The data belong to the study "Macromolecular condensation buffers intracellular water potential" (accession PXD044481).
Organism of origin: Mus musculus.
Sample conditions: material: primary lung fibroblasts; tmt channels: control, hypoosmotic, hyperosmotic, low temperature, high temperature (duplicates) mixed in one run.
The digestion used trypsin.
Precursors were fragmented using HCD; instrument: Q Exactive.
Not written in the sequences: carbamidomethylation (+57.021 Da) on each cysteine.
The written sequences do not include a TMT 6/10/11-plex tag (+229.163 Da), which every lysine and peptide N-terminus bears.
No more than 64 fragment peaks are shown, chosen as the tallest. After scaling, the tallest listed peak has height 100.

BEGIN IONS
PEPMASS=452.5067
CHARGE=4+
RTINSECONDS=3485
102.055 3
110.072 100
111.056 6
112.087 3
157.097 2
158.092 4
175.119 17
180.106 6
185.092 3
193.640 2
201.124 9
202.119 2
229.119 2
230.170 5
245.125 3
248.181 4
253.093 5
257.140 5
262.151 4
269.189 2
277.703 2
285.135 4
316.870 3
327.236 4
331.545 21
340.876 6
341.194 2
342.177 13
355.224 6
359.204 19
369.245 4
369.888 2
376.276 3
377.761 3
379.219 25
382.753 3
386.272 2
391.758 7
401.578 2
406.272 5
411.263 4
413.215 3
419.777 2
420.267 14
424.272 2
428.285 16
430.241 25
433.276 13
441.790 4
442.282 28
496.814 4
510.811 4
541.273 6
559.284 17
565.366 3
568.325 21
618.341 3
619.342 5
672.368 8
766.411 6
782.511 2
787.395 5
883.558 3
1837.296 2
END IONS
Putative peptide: RPVVTTHDLEAPSR (very strong)
Mass error: +1.4 ppm
Explained intensity: 73%
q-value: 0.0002
Protein match: Microtubule-associated protein 1S (Map1s, Q8C052)
Position in protein: 446-459
Interpreted peaks: 175.119 [y1], 262.151 [y2], 359.204 [y3], 180.106 [y3^2], 430.241 [y4], 559.284 [y5], 672.368 [y6], 787.395 [y7], 386.272 [b1], 193.640 [b1^2], 782.511 [b5], 391.758 [b5^2], 883.558 [b6], 442.282 [b6^2], 510.811 [b7^2], 340.876 [b7^3], 568.325 [b8^2], 379.219 [b8^3], 158.092 [y1-NH3], 245.125 [y2-NH3], 341.194 [y3-H2O], 342.177 [y3-NH3], 413.215 [y4-NH3], 541.273 [y5-H2O], 565.366 [b3-NH3], 382.753 [b5-H2O^2], 433.276 [b6-H2O^2], 157.097 [int(PS-CO)], 185.092 [int(PS)], 201.124 [int(VT)], 229.119 [int(DL)], 253.093 [int(HD)], 102.055 [Imm-E], 110.072 [Imm-H], 112.087 [Imm-R-NH3], 230.170 [whole tag]